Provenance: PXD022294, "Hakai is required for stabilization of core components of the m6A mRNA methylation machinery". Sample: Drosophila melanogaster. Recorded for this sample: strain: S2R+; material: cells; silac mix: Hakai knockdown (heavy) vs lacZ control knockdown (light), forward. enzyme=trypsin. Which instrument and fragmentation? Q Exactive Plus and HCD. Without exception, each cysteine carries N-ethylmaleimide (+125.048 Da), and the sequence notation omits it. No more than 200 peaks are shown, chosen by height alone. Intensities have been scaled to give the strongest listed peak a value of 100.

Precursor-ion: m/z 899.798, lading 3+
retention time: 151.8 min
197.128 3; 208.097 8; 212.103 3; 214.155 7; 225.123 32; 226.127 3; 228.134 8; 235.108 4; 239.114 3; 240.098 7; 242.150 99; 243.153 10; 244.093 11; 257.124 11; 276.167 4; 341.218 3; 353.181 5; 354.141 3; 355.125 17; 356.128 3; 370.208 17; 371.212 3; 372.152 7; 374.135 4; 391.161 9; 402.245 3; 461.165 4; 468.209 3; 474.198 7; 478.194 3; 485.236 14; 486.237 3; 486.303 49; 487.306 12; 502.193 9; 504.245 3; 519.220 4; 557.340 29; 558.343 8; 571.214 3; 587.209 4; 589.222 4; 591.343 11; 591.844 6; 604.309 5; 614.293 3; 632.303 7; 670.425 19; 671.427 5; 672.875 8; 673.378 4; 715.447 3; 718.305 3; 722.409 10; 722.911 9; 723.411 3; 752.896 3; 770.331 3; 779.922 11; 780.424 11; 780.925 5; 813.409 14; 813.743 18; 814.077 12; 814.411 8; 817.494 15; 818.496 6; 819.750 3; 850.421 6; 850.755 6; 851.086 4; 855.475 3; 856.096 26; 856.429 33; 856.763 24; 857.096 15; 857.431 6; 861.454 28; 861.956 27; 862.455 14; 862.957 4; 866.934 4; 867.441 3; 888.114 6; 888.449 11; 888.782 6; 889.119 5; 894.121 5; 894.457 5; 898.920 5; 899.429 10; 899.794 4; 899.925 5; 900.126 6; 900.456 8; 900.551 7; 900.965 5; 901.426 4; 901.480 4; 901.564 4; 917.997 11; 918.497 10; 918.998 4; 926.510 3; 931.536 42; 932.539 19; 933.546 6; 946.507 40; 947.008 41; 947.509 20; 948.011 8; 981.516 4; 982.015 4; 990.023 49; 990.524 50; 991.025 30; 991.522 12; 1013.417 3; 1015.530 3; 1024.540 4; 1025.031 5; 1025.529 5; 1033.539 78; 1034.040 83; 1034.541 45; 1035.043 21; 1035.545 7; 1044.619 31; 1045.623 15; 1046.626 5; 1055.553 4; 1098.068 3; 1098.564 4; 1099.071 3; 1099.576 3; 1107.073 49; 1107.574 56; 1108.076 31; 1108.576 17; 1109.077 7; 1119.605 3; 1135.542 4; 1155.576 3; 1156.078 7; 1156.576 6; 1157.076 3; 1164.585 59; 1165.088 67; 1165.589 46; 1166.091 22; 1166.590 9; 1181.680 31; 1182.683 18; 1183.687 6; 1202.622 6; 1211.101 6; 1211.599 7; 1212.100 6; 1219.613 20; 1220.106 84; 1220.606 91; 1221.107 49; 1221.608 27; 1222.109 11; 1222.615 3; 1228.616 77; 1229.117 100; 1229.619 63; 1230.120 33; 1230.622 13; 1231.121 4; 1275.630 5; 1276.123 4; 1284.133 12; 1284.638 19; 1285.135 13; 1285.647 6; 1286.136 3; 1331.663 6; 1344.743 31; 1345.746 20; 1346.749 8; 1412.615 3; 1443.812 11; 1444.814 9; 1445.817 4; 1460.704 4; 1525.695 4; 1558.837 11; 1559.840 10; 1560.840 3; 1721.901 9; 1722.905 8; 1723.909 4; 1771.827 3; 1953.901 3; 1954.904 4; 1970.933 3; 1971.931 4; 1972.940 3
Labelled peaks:
214.155,a(2)
225.123,b(2)-NH3
226.127,b(2)-NH3 iso1
228.134,int. LN
235.108,int. FS
242.150,b(2)
243.153,b(2) iso1
244.093,int. QD
257.124,int. QQ
276.167,y(2)
353.181,b(3)-NH3
370.208,b(3)
371.212,b(3) iso1
372.152,int. QQD
391.161,int. QDF
468.209,b(4)-NH3
478.194,int. QDFS
485.236,b(4)
486.237,b(4) iso1
486.303,y(4)
487.306,y(4) iso1
519.220,int. QQDF
557.340,y(5)
558.343,y(5) iso1
591.343,y(10)++
591.844,y(10)++ iso1
604.309,a(5)
614.293,b(5)-H2O
632.303,b(5)
670.425,y(6)
671.427,y(6) iso1
672.875,y(11)++
673.378,y(11)++ iso1
722.409,y(12)++
722.911,y(12)++ iso1
723.411,y(12)++ iso2
779.922,y(13)++
780.424,y(13)++ iso1
780.925,y(13)++ iso2
817.494,y(7)
818.496,y(7) iso1
861.454,y(14)++
861.956,y(14)++ iso1
862.455,y(14)++ iso2
862.957,y(14)++ iso3
894.121,precursor-NH3+++
894.457,precursor-NH3+++ iso1
899.794,precursor+++
900.126,precursor+++ iso1
900.456,precursor+++ iso2
917.997,y(15)++
918.497,y(15)++ iso1
918.998,y(15)++ iso2
931.536,y(8)
932.539,y(8) iso1
933.546,y(8) iso2
946.507,y(16)++
947.008,y(16)++ iso1
947.509,y(16)++ iso2
948.011,y(16)++ iso3
981.516,y(17)-NH3++
982.015,y(17)-NH3++ iso1
990.023,y(17)++
990.524,y(17)++ iso1
991.025,y(17)++ iso2
991.522,y(17)++ iso3
1024.540,y(18)-H2O++
1033.539,y(18)++
1034.040,y(18)++ iso1
1034.541,y(18)++ iso2
1035.043,y(18)++ iso3
1044.619,y(9)
1045.623,y(9) iso1
1046.626,y(9) iso2
1098.068,y(19)-H2O++
1098.564,y(19)-H2O++ iso1
1099.071,y(19)-H2O++ iso2
1099.576,y(19)-H2O++ iso3
1107.073,y(19)++
1107.574,y(19)++ iso1
1108.076,y(19)++ iso2
1108.576,y(19)++ iso3
1155.576,y(20)-H2O++
1156.078,y(20)-NH3++
1156.576,y(20)-NH3++ iso1
1157.076,y(20)-NH3++ iso2
1164.585,y(20)++
1165.088,y(20)++ iso1
1165.589,y(20)++ iso2
1166.091,y(20)++ iso3
1181.680,y(10)
1182.683,y(10) iso1
1183.687,y(10) iso2
1219.613,y(21)-H2O++
1220.106,y(21)-NH3++
1220.606,y(21)-NH3++ iso1
1221.107,y(21)-NH3++ iso2
1221.608,y(21)-NH3++ iso3
1228.616,y(21)++
1229.117,y(21)++ iso1
1229.619,y(21)++ iso2
1230.120,y(21)++ iso3
1284.133,y(22)-NH3++
1284.638,y(22)-NH3++ iso1
1285.135,y(22)-NH3++ iso2
1285.647,y(22)-NH3++ iso3
1344.743,y(11)
1345.746,y(11) iso1
1346.749,y(11) iso2
1443.812,y(12)
1444.814,y(12) iso1
1445.817,y(12) iso2
1558.837,y(13)
1559.840,y(13) iso1
1560.840,y(13) iso2
1721.901,y(14)
1722.905,y(14) iso1
1723.909,y(14) iso2
Candidate: IQQDFSSGLYDVYHLNFLAPITR (confident, 99%)
Modified residues: none
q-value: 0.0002
Measured neutral mass: 2696.372 Da
Residues whose order the peaks leave open: I1-Q2, P20-I21, T22-R23